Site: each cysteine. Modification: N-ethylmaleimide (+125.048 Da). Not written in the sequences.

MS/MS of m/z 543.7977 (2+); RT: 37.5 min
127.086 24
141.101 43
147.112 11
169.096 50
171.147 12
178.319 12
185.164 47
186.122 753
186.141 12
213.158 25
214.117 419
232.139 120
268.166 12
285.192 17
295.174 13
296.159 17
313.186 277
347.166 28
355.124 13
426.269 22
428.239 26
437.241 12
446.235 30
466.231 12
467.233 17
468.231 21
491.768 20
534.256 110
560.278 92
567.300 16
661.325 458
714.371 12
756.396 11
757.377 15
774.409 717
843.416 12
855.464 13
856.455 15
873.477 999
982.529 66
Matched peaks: 232.14 [y2], 347.17 [y3], 446.24 [y4], 560.28 [y5], 661.33 [y6], 774.41 [y7], 873.48 [y8], 437.24 [y8²⁺], 214.12 [b2], 313.19 [b3], 426.27 [b4], 756.40 [y7-H2O], 757.38 [y7-NH3], 856.46 [y8-NH3], 428.24 [y8-H2O²⁺], 295.17 [b3-H2O], 296.16 [b3-NH3], 186.12 [a2], 285.19 [a3], 185.16 [int(VI-CO)], 213.16 [int(VI)]
Matches:
1. NVVITNVDGR - confident, 99%
Molecular formula: C45H79N15O16; Calculated monoisotopic mass: 1085.5829 Da; Matched intensity: 89%; Bond coverage: 7 of 9; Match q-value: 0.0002

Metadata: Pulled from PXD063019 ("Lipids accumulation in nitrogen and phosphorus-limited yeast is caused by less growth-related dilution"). Organisms in this study: Yarrowia lipolytica and Rhodotorula toruloides. Recorded for this sample: strain: IFO0880; material: cells; method: label-free data-dependent acquisition, Orbitrap Fusion Lumos. Proteins were subjected to digestion with trypsin. Ions fragmented via HCD.